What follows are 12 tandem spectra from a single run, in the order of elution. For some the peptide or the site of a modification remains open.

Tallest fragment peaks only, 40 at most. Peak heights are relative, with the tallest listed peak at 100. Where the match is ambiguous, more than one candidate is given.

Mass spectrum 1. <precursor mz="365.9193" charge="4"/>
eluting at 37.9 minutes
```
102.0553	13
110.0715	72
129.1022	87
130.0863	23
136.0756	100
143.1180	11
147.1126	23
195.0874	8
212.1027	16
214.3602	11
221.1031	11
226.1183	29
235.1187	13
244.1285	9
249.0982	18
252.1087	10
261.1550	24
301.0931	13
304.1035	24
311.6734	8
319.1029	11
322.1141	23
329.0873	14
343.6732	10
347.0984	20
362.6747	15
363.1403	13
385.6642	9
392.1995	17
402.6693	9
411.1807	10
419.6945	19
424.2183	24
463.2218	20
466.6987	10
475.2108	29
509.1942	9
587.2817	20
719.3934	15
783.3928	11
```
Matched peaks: 147.1126 is y1, 261.1550 is y2, 424.2183 is y3, 587.2817 is y4, 362.6747 is y5++, 419.6945 is y6++, 129.1022 is y1-H2O, 130.0863 is y1-NH3, 244.1285 is y2-NH3, 411.1807 is y6-NH3++, 475.2108 is y7-H2O++, 363.1403 is b3-H2O, 252.1087 is int NH, 102.0553 is E immonium, 110.0715 is H immonium, 136.0756 is Y immonium
Proposed sequence: NEHIENHYYNK
Probability: 50%
Alternative assignments: NEHLENHYYNK, 50%
The sequence fits with Ile and with Leu.

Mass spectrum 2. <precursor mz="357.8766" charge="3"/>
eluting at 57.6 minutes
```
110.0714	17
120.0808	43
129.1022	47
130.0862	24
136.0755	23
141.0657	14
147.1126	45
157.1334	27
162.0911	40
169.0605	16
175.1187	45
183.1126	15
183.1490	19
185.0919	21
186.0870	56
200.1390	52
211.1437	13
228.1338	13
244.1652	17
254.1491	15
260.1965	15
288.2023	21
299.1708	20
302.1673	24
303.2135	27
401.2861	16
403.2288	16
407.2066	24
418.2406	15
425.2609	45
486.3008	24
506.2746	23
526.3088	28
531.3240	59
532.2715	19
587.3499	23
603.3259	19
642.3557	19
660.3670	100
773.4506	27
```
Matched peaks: 147.1126 is y1, 303.2135 is y2, 418.2406 is y3, 531.3240 is y4, 660.3670 is y5, 773.4506 is y6, 299.1708 is b3, 129.1022 is y1-H2O, 130.0862 is y1-NH3, 642.3557 is y5-H2O, 157.1334 is a2
Proposed sequence: LANIELDRK
Probability: 99%

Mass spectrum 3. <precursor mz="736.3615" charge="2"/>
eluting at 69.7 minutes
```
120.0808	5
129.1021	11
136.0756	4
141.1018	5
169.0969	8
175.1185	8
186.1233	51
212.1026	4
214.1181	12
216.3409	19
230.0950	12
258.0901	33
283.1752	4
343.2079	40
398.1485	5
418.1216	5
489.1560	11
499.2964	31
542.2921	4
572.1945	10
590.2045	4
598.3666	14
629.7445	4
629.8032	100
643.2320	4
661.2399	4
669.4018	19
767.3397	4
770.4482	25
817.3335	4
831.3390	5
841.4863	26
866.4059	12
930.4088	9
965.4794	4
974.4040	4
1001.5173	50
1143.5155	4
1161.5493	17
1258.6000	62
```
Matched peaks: 175.1185 is y1, 343.2079 is y3, 499.2964 is y5, 598.3666 is y6, 669.4018 is y7, 770.4482 is y8, 841.4863 is y9, 1001.5173 is y10, 1161.5493 is y11, 1258.6000 is y12, 629.8032 is y12++, 214.1181 is b2, 186.1233 is a2, 283.1752 is a3, 141.1018 is int PA-CO, 169.0969 is int PA, 230.0950 is int PC(+57.02)-CO, 258.0901 is int PC(+57.02), 418.1216 is int PC(+57.02)C(+57.02), 489.1560 is int PC(+57.02)C(+57.02)A, 590.2045 is int PC(+57.02)C(+57.02)AT, 661.2399 is int PC(+57.02)C(+57.02)ATA
Proposed sequence: NVPC(+57.02)C(+57.02)ATAVGVPAR
Probability: 99%

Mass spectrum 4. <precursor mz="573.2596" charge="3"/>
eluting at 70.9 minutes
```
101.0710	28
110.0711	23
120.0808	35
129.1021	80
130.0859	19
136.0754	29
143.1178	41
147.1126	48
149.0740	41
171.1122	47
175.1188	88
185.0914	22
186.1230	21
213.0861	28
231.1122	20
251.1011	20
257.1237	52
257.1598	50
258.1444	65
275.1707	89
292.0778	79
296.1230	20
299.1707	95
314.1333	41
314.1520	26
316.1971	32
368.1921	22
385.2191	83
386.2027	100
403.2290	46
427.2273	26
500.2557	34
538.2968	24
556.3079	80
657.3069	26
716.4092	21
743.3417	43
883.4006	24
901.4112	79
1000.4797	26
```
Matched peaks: 175.1188 is y1, 500.2557 is y4, 743.3417 is y7, 901.4112 is y9, 1000.4797 is y10, 657.3069 is y13++, 292.0778 is b2, 883.4006 is y9-H2O, 258.1444 is int TVG, 296.1230 is int PDT-H2O, 314.1333 is int PDT, 110.0711 is H immonium
Proposed sequence: MC(+57.02)LPDTVGTGADSHTR
Probability: 90%

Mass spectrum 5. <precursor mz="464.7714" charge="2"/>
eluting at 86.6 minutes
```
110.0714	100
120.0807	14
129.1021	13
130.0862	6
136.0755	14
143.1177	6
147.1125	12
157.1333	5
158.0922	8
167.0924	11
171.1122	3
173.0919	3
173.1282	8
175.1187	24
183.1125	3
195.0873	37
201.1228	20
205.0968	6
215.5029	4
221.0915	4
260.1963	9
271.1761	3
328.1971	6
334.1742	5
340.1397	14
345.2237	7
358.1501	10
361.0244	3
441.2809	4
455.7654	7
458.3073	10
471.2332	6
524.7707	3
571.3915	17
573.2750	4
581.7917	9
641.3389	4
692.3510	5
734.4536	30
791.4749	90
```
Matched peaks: 175.1187 is y1, 345.2237 is y3, 458.3073 is y4, 571.3915 is y5, 734.4536 is y6, 791.4749 is y7, 195.0873 is b2, 358.1501 is b3, 471.2332 is b4, 641.3389 is b6, 158.0922 is y1-NH3, 271.1761 is y2-NH3, 328.1971 is y3-NH3, 441.2809 is y4-NH3, 340.1397 is b3-H2O, 167.0924 is a2, 455.7654 is p-H2O++, 143.1177 is int LG-CO, 171.1122 is int LG, 221.0915 is int GY, 334.1742 is int GYL, 110.0714 is H immonium, 136.0755 is Y immonium
Proposed sequence: HGYLLGLR
Probability: 99%

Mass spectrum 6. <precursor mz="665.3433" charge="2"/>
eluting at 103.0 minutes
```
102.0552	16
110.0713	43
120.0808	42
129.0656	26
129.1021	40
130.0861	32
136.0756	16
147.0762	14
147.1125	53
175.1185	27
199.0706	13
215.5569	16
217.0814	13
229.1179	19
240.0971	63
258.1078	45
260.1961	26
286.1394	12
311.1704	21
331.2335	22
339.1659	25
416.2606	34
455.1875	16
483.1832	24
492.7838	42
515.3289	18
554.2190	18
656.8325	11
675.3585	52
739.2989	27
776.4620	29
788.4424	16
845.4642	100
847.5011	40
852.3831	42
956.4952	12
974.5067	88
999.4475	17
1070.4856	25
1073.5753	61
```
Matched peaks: 147.1125 is y1, 260.1961 is y2, 331.2335 is y3, 776.4620 is y7, 847.5011 is y8, 492.7838 is y9++, 217.0814 is b2, 483.1832 is b4, 554.2190 is b5, 739.2989 is b7, 852.3831 is b8, 999.4475 is b9, 1070.4856 is b10, 129.1021 is y1-H2O, 130.0861 is y1-NH3, 199.0706 is b2-H2O, 455.1875 is a4, 656.8325 is p-NH3++, 102.0552 is E immonium, 110.0713 is H immonium, 120.0808 is F immonium
Proposed sequence: DTEHAANLFALK
Probability: 99%

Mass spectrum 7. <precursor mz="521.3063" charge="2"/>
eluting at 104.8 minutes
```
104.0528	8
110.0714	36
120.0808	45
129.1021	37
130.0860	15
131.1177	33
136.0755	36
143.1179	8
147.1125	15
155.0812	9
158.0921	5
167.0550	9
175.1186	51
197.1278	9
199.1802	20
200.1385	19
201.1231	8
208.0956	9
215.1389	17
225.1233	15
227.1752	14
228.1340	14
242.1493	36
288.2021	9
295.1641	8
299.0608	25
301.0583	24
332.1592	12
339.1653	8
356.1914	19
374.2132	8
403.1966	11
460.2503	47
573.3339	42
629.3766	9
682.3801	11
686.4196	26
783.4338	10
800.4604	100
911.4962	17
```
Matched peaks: 175.1186 is y1, 460.2503 is y4, 573.3339 is y5, 686.4196 is y6, 800.4604 is y7, 242.1493 is b2, 356.1914 is b3, 158.0921 is y1-NH3, 783.4338 is y7-NH3, 911.4962 is y8-NH3, 225.1233 is b2-NH3, 339.1653 is b3-NH3, 199.1802 is int LL-CO, 200.1385 is int NL-CO, 227.1752 is int LL, 228.1340 is int NL
Proposed sequence: LQNLLGIDR
Probability: 99%

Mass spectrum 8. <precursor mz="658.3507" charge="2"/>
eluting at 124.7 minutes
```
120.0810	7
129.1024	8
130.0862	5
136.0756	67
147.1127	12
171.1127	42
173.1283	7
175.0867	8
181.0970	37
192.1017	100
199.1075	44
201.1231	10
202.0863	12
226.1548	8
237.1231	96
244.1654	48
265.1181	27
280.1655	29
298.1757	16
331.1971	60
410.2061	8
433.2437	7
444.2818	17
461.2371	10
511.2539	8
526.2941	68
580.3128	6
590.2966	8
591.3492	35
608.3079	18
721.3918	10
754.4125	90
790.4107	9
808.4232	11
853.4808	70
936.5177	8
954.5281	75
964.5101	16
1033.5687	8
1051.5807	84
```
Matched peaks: 147.1127 is y1, 244.1654 is y2, 331.1971 is y3, 444.2818 is y4, 591.3492 is y5, 754.4125 is y6, 853.4808 is y7, 954.5281 is y8, 1051.5807 is y9, 526.2941 is y9++, 265.1181 is b2, 129.1024 is y1-H2O, 130.0862 is y1-NH3, 226.1548 is y2-H2O, 936.5177 is y8-H2O, 1033.5687 is y9-H2O, 237.1231 is a2, 171.1127 is int TP-CO, 173.1283 is int TV-CO, 181.0970 is int TP-H2O, 199.1075 is int TP, 201.1231 is int TV, 280.1655 is int PTV-H2O, 298.1757 is int PTV, 410.2061 is int VYF, 461.2371 is int PTVY, 511.2539 is int TVYF, 608.3079 is int PTVYF, 721.3918 is int PTVYFI, 120.0810 is F immonium, 136.0756 is Y immonium
Proposed sequence: YTPTVYFISPK
Probability: 99%

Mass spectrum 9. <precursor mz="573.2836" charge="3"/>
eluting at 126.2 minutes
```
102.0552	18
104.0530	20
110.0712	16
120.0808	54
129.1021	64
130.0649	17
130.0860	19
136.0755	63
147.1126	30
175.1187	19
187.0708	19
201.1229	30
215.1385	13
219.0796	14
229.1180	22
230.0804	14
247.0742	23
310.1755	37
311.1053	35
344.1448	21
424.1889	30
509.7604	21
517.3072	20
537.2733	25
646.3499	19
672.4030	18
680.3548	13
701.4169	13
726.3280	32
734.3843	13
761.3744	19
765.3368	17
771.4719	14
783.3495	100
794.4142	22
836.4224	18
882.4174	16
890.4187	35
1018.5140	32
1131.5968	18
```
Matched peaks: 147.1126 is y1, 310.1755 is y2, 726.3280 is y6, 783.3495 is y7, 882.4174 is y8, 311.1053 is b2, 424.1889 is b3, 537.2733 is b4, 836.4224 is b7, 129.1021 is y1-H2O, 130.0860 is y1-NH3, 765.3368 is y7-H2O, 187.0708 is int GE, 201.1229 is int EV-CO, 229.1180 is int EV, 102.0552 is E immonium, 104.0530 is M immonium, 136.0755 is Y immonium
Proposed sequence: YM(+15.99)ILLGEVGGTEEYK
Probability: 50%
Alternative assignments: YM(+15.99)LLLGEVGGTEEYK, 50%
The sequence fits with Ile and with Leu.

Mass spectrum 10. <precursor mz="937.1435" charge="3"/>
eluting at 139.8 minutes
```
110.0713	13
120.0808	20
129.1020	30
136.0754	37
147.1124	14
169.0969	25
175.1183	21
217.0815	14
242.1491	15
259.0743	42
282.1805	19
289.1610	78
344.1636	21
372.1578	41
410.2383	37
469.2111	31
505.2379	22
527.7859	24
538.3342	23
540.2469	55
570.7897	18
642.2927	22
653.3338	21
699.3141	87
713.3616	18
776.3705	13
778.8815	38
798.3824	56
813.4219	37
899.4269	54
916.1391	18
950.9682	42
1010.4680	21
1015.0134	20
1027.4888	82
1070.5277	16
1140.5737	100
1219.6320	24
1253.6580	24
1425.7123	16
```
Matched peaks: 175.1183 is y1, 289.1610 is y2, 505.2379 is y4, 642.2927 is y5, 699.3141 is y6, 798.3824 is y7, 899.4269 is y8, 1027.4888 is y9, 1140.5737 is y10, 570.7897 is y10++, 1253.6580 is y11, 1425.7123 is b13, 713.3616 is b13++, 778.8815 is b14++, 1010.4680 is y9-NH3, 169.0969 is int PA, 217.0815 is int TD, 242.1491 is int LQ, 282.1805 is int IPA, 410.2383 is int PALQ, 538.3342 is int PALQK, 110.0713 is H immonium, 136.0754 is Y immonium
Proposed sequence: (-17.03)-QMIPALQKPSYANMIIQTVGHTDNR
Probability: 90%

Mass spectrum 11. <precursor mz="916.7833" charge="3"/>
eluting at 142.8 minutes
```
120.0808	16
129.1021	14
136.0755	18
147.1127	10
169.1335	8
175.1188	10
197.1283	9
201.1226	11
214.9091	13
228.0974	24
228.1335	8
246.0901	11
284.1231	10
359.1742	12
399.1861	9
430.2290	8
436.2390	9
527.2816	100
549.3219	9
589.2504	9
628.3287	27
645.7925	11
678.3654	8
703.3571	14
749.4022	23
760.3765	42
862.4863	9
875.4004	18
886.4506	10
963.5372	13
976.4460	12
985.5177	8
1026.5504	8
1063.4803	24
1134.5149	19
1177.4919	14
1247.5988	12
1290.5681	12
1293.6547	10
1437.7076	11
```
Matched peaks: 147.1127 is y1, 430.2290 is y4, 527.2816 is y5, 628.3287 is y6, 1026.5504 is y10, 228.0974 is b2, 129.1021 is y1-H2O, 284.1231 is int PAD, 136.0755 is Y immonium
Proposed sequence: (+42.01)-ANLGPADYSPYPVATYDGILTPPEGK
Probability: 60%

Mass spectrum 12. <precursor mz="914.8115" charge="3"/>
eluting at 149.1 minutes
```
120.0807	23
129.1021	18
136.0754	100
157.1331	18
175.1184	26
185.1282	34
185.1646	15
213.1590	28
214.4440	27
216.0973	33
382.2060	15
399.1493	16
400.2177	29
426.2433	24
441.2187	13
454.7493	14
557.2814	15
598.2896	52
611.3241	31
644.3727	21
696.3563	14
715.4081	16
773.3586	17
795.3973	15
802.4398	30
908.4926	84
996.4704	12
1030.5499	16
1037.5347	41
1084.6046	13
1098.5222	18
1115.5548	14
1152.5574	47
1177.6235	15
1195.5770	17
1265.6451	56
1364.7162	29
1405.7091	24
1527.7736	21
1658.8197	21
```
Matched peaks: 175.1184 is y1, 441.2187 is y3, 611.3241 is y5, 908.4926 is y8, 454.7493 is y8++, 1037.5347 is y9, 1152.5574 is y10, 1265.6451 is y11, 1364.7162 is y12, 1527.7736 is y13, 1658.8197 is y14, 1115.5548 is y21++, 185.1282 is b2, 400.2177 is b4, 1084.6046 is b12, 382.2060 is b4-H2O, 157.1331 is a2, 185.1646 is int VL-CO, 213.1590 is int VL, 216.0973 is int SQ, 136.0754 is Y immonium
Proposed sequence: IASQIGSGLTGVMYVLDEPSIGLHER
Probability: 99%

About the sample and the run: The sample: organism: microbial mat metagenome (Epsilon- and Gammaproteobacteria); material: filamentous microbial biofilm; setting: shallow-water marine gas vent, about 3 m depth; extract: total protein, Laemmli buffer and urea, in-gel trypsin digest; method: label-free nanoLC-MS/MS, C18, Q Exactive HF, data-dependent acquisition. Cleaved with trypsin.